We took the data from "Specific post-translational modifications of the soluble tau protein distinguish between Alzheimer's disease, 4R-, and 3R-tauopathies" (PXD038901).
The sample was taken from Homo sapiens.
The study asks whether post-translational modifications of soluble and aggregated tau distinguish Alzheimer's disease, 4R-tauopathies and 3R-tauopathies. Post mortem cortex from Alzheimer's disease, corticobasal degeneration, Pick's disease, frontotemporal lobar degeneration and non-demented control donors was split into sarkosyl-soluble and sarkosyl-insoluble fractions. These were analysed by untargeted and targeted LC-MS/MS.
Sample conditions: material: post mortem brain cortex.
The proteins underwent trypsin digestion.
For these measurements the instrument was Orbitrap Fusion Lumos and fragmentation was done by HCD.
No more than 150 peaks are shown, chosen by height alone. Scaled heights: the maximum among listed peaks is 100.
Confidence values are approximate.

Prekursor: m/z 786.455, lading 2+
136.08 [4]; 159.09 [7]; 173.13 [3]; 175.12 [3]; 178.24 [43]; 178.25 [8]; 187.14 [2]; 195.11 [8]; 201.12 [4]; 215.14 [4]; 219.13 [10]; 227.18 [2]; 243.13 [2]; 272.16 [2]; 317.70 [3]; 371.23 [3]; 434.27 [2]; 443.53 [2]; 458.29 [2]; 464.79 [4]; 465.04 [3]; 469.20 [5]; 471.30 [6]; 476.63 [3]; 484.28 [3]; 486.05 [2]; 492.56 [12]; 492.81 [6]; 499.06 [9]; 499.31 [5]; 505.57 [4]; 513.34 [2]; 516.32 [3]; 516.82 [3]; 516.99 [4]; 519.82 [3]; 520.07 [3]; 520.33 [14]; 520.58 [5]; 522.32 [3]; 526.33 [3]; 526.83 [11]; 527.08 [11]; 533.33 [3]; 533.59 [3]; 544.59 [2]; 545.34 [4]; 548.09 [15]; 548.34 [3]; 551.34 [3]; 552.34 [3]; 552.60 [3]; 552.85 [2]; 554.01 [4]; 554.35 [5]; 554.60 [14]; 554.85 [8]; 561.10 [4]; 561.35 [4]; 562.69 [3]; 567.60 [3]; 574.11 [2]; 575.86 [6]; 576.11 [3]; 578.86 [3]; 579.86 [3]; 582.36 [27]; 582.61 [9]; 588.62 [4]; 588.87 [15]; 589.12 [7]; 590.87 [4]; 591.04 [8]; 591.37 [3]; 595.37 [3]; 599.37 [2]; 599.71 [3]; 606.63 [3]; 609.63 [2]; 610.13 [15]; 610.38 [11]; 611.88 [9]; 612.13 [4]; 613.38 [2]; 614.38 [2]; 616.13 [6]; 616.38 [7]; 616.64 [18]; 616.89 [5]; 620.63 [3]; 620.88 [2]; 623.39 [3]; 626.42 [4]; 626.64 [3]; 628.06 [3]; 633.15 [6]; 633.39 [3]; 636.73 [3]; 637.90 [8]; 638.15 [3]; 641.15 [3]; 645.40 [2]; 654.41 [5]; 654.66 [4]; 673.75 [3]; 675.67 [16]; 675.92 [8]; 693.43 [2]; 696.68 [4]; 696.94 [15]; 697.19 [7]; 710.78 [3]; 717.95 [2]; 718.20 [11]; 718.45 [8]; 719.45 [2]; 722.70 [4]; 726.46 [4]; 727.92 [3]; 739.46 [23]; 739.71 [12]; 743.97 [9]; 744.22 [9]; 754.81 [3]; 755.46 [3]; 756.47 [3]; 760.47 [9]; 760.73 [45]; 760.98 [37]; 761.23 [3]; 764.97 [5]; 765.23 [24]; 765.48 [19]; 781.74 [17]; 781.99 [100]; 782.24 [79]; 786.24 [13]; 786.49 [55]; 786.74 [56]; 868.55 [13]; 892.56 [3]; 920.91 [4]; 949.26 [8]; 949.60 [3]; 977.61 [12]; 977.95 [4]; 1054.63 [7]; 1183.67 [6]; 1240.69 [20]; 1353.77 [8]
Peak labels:
219.13,y2
513.34,b5
626.42,b6
755.46,b7
868.55,b8
1054.63,b9
1183.67,b10
1240.69,b11
1353.77,b12
727.92,b13²⁺
201.12,y2-H2O
371.23,y4-H2O
159.09,immonium W
Possible sequences:
1. KGLTLIELWEGLTV, moderate, 75%
Precursor neutral mass: 1570.895 Da